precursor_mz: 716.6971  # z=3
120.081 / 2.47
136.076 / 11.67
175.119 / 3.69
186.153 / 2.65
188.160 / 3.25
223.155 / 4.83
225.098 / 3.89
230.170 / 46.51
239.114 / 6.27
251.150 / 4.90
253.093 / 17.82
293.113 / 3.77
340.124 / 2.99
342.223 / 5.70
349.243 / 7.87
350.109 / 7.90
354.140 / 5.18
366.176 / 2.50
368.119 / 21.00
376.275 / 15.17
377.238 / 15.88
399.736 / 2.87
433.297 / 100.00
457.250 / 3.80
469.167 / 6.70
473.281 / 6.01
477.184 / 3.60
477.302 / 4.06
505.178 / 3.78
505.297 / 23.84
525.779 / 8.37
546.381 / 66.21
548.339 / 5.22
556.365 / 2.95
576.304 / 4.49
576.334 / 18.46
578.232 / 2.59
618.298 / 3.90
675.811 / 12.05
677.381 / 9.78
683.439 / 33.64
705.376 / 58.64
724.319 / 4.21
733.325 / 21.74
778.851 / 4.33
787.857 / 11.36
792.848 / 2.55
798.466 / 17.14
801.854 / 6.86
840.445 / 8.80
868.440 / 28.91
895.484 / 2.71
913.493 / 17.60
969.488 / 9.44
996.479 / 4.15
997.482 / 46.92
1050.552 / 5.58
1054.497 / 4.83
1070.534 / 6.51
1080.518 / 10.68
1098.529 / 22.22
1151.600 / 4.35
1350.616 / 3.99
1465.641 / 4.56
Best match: [+229.1629]-FQAEYETHDDHLGK[+229.1629]
How sure: 0.99
Lower-ranked matches: none
Chemical formula: C90[13C]8H144N22[15N]2O30; Monoisotopic mass: 2147.0689 Da; Intensity explained: 93%; Cleavages seen: 13 of 13; Species: Drosophila melanogaster; Observed mass: 2147.069 Da
Annotated peaks:
120.081 / 2.47 <immonium F>
136.076 / 11.67 <immonium Y>
175.119 / 3.69 <?>
186.153 / 2.65 <?>
188.160 / 3.25 <?>
223.155 / 4.83 <int. HL-CO>
225.098 / 3.89 <int. HD-CO>
230.170 / 46.51 <whole tag>
239.114 / 6.27 <int. TH>
251.150 / 4.90 <int. HL>
253.093 / 17.82 <int. HD>
293.113 / 3.77 <int. EY>
340.124 / 2.99 <?>
342.223 / 5.70 <y4++>
349.243 / 7.87 <a1>
350.109 / 7.90 <?>
354.140 / 5.18 <int. THD>
366.176 / 2.50 <int. DHL>
368.119 / 21.00 <int. HDD>
376.275 / 15.17 <y1>
377.238 / 15.88 <b1>
399.736 / 2.87 <y5++>
433.297 / 100.00 <y2>
457.250 / 3.80 <y6++>
469.167 / 6.70 <int. THDD>
473.281 / 6.01 <?>
477.184 / 3.60 <?>
477.302 / 4.06 <a2>
505.178 / 3.78 <int. HDDH>
505.297 / 23.84 <b2>
525.779 / 8.37 <y7++>
546.381 / 66.21 <y3>
548.339 / 5.22 <a3>
556.365 / 2.95 <?>
576.304 / 4.49 <y8++>
576.334 / 18.46 <b3>
578.232 / 2.59 <?>
618.298 / 3.90 <b8++>
675.811 / 12.05 <b9++>
677.381 / 9.78 <a4>
683.439 / 33.64 <y4>
705.376 / 58.64 <b4>
724.319 / 4.21 <b10-H2O++>
733.325 / 21.74 <b10++>
778.851 / 4.33 <?>
787.857 / 11.36 <?>
792.848 / 2.55 <b11-H2O++>
798.466 / 17.14 <y5>
801.854 / 6.86 <b11++>
840.445 / 8.80 <a5>
868.440 / 28.91 <b5>
895.484 / 2.71 <y6-H2O>
913.493 / 17.60 <y6>
969.488 / 9.44 <a6>
996.479 / 4.15 <?>
997.482 / 46.92 <b6>
1050.552 / 5.58 <y7>
1054.497 / 4.83 <?>
1070.534 / 6.51 <a7>
1080.518 / 10.68 <b7-H2O>
1098.529 / 22.22 <b7>
1151.600 / 4.35 <y8>
1350.616 / 3.99 <b9>
1465.641 / 4.56 <b10>

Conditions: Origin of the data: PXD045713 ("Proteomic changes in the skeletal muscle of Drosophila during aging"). Organism: Drosophila melanogaster. Sample details: run type: fraction series; strain: w1118; material: thorax (skeletal muscle), male; mixed conditions: age 1 week and 8 weeks; fraction: 9. Cleaved with trypsin. Acquisition: HCD on Orbitrap Fusion.